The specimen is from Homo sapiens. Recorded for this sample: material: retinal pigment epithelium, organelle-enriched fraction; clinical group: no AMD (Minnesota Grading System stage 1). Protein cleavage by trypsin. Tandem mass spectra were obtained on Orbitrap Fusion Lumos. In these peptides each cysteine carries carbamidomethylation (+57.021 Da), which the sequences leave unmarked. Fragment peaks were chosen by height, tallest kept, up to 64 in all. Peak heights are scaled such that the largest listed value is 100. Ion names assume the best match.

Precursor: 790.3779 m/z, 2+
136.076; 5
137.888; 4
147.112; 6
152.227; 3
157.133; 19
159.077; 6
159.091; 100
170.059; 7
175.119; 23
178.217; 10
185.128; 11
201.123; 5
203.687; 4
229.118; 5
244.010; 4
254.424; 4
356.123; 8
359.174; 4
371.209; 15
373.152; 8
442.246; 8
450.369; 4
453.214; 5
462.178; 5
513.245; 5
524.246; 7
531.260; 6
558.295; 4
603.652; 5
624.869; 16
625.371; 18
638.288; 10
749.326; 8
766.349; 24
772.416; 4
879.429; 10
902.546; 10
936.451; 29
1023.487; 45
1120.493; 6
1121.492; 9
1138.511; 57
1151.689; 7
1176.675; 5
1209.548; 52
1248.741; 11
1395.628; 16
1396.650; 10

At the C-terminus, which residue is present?
Arginine, i.e. R.

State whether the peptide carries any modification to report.
No reportable modification.

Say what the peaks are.
175.119 is y1 +R; 524.246 is y4 +AYD; 638.288 is y5 +N; 766.349 is y6 +Q; 879.429 is y7 +I; 936.451 is y8 +G; 1023.487 is y9 +S; 1138.511 is y10 +D; 1209.548 is y11 +A; 1395.628 is y12 +W; 185.128 is b2 +AL; 371.209 is b3 +W; 442.246 is b4 +A; 749.326 is y6-NH3; 1120.493 is y10-H2O; 1121.492 is y10-NH3; 157.133 is a2; 373.152 is internal-WAD; 136.076 is immonium Y; 159.091 is immonium W

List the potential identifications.
ALWADSGIQNAYDR
Chance of being right: 0.99